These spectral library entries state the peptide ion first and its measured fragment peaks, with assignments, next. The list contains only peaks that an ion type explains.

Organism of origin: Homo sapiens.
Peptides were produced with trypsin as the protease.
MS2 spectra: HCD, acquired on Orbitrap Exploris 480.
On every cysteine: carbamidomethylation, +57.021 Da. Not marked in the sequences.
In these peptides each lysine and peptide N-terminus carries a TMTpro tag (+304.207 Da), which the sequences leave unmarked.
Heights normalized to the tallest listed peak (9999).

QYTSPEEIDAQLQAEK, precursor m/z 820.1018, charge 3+
136.0751 : 461 immonium Y
159.0762 : 548 int. DA-CO
187.0710 : 647 int. DA
200.1025 : 723 int. AQ
227.1021 : 2049 int. PE
229.1176 : 652 int. ID
242.1493 : 934 int. QL
305.2137 : 1219 tag ion
315.1292 : 537 int. DAQ
356.1442 : 3503 int. PEE
381.2268 : 536 y4-H2O^2
433.2718 : 1904 b1
451.3187 : 4167 y1
562.3508 : 489 y2-H2O
580.3610 : 3630 y2
584.2546 : 1741 int. PEEID
596.3347 : 1349 b2
651.3981 : 5380 y3
697.3821 : 2959 b3
756.4195 : 661 a4
761.4465 : 796 y4-H2O
762.4290 : 1510 y4-NH3
766.4034 : 2178 b4-H2O
779.4559 : 3305 y4
784.4139 : 9999 b4
892.5396 : 1911 y5
1010.5095 : 2031 b6
1139.5515 : 4028 b7
1252.6375 : 761 b8
1367.6648 : 1136 b9
1438.6980 : 606 b10
Conf.: 99%

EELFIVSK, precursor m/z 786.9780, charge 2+
120.0806 : 3903 immonium F
305.2140 : 2937 tag ion
406.2615 : 831 a1
434.2557 : 3478 b1
451.3191 : 5301 y1
535.3034 : 962 a2
538.3511 : 5626 y2
563.2988 : 5289 b2
637.4196 : 4873 y3
648.3875 : 1440 a3
676.3824 : 6051 b3
750.5019 : 2867 y4
795.4556 : 2349 a4
823.4506 : 9999 b4
897.5726 : 3167 y5
936.5340 : 8058 b5
1010.6555 : 1239 y6
1035.6051 : 4560 b6
1122.6366 : 1298 b7
1139.6981 : 923 y7
Conf.: 99%

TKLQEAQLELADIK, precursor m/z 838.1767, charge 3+
243.1335 : 869 int. LE
305.2139 : 4788 tag ion
406.2612 : 869 b1
451.3192 : 9999 y1
564.4028 : 4989 y2
604.8772 : 2315 b5^2
640.3972 : 2045 b6^2
679.4312 : 3177 y3
704.4247 : 6238 b7^2
750.4677 : 4079 y4
760.9677 : 4357 b8^2
825.4874 : 3530 b9^2
825.9886 : 4185 b9^2 13C
863.5487 : 2363 y5
975.0646 : 1225 b12^2
992.5916 : 2197 y6
1105.6746 : 1053 y7
Conf.: 99%

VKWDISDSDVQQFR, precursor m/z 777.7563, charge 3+
120.0805 : 1658 immonium F
158.0920 : 1112 y1-NH3
159.0913 : 904 immonium W
175.1185 : 3743 y1
305.2137 : 3009 tag ion
376.2867 : 1700 a1
404.2819 : 3575 b1
418.7945 : 1115 b2^2
511.8347 : 847 b3^2
569.3478 : 5846 b4^2
578.3029 : 945 y4
625.8901 : 1099 b5^2
677.3713 : 9999 y5
726.9188 : 1776 b7^2
827.9480 : 3796 b9^2
879.4293 : 8893 y7
964.4917 : 1649 y13^2
994.4553 : 1508 y8
1081.4873 : 3344 y9
1194.5725 : 7631 y10
1309.5997 : 2458 y11
1495.6719 : 2168 y12
Conf.: 99%